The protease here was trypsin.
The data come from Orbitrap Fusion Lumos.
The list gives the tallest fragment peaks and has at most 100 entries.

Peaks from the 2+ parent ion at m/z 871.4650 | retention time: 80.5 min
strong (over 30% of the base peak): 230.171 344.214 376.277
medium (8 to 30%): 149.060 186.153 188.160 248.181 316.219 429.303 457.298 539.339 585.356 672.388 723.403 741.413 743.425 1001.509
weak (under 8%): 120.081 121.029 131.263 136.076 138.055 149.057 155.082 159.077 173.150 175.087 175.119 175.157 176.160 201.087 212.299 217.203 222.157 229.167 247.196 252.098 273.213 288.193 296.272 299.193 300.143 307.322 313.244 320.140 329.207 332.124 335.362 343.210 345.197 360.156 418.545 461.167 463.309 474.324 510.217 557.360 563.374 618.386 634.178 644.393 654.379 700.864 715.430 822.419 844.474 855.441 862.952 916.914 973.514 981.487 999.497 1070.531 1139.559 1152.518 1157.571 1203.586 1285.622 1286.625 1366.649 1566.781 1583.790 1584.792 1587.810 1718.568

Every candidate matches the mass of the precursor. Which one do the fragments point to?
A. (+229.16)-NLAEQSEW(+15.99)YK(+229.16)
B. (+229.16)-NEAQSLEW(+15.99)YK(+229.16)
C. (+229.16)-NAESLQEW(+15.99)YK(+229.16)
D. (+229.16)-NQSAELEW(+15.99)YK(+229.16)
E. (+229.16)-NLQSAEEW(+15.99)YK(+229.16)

Answer: E

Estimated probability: 90%
Peak identities:
| m/z | ion |
|---|---|
| 230.171 | cleaved tag |
| 344.214 | b1 |
| 376.277 | y1 |
| 585.356 | b3 |
| 723.403 | y3-18 |
| 457.298 | b2 |
| 429.303 | a2 |
| 316.219 | a1 |
| 672.388 | b4 |
| 539.339 | y2 |
| 1001.509 | b7 |
| 743.425 | b5 |
| 741.413 | y3 |
| 557.360 | a3 |
| 973.514 | a7 |
| 1157.571 | y7 |
| 999.497 | y5 |
| 715.430 | a5 |
| 644.393 | a4 |
| 855.441 | b6-17 |
| 654.379 | b4-18 |
| 1203.586 | b8 |
| 1070.531 | y6 |
| 159.077 | int(SA) |
| 1139.559 | y7-18 |
| 136.076 | immonium Y |
| 1286.625 | y8 iso1 |
| 862.952 | prec-17^2 |
| 1366.649 | b9 |
| 1285.622 | y8 |
| 332.124 | int(EW(+15.99)) |
| 461.167 | int(EEW(+15.99)) |
| 201.087 | int(AE) |
| 981.487 | y5-18 |